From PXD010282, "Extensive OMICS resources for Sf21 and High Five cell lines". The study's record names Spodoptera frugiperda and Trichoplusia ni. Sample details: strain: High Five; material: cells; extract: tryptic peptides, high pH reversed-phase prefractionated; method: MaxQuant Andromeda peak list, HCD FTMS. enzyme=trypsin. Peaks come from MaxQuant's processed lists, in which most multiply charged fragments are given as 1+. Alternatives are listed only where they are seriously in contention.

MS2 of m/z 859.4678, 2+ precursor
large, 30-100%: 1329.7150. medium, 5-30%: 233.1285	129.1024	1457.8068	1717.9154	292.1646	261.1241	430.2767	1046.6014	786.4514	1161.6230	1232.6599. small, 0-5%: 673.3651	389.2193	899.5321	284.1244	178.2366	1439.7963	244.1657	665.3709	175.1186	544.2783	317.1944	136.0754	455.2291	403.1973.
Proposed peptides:
* PYKPADFLLQDIAAR, 99%
Modifications: none | Molecular formula: C80H124N20O22 | Error: +0.7 ppm | Intensity explained: 86% | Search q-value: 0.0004 | Stretches of unproven order: P1-Y2, Q10-D11
Labelled peaks:
175.1186  y1+
317.1944  y3+
430.2767  y4+
673.3651  y6+
786.4514  y7+
899.5321  y8+
1046.6014  y9+
1161.6230  y10+
1232.6599  y11+
1329.7150  y12+
665.3709  y12++
1457.8068  y13+
261.1241  b2+
389.2193  b3+
1439.7963  y13-H2O+
233.1285  a2+
284.1244  internal PAD
292.1646  internal YK
544.2783  internal PADFL
136.0754  immonium Y